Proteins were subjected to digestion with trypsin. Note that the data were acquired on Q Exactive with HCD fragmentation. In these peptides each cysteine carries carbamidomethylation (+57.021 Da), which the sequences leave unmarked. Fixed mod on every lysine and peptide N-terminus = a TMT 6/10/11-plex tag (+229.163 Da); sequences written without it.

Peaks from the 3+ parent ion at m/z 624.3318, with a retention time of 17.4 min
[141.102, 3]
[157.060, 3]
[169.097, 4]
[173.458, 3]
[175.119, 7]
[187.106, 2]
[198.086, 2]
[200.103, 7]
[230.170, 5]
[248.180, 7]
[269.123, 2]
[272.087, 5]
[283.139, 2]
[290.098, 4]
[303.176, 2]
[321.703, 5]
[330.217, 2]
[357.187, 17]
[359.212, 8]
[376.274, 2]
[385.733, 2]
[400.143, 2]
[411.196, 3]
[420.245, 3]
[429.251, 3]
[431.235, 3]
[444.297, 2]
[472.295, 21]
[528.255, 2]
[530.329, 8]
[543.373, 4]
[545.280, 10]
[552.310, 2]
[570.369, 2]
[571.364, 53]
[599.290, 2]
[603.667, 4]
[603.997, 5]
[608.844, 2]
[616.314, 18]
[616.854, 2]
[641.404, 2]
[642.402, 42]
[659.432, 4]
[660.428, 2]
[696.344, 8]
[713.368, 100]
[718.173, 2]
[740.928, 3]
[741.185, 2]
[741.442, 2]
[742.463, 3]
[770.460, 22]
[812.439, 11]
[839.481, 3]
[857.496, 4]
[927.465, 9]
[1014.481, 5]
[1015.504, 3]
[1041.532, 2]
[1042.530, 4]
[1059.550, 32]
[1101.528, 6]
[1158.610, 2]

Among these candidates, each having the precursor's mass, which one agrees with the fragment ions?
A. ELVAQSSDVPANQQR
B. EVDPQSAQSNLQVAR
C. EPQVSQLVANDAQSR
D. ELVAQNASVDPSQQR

ELVAQSSDVPANQQR, listed as A.

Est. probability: 99%
Marked peaks:
141.10: internal PA-28
169.10: internal PA
175.12: y1
200.10: internal AQ
230.17: cleaved tag
272.09: internal SSD-18
283.14: internal PAN
290.10: internal SSD
303.18: y2
357.19: y6^2+
359.21: b1
411.20: internal PANQ
431.24: y3
444.30: a2
472.30: b2
528.26: y4-17
543.37: a3
545.28: y4
571.36: b3
599.29: y5-17
616.31: y5
642.40: b4
696.34: y6-17
713.37: y6
742.46: a5
770.46: b5
812.44: y7
839.48: b6-18
857.50: b6
927.47: y8
1041.53: b8-18
1042.53: b8-17
1059.55: b8
1101.53: y10
1158.61: b9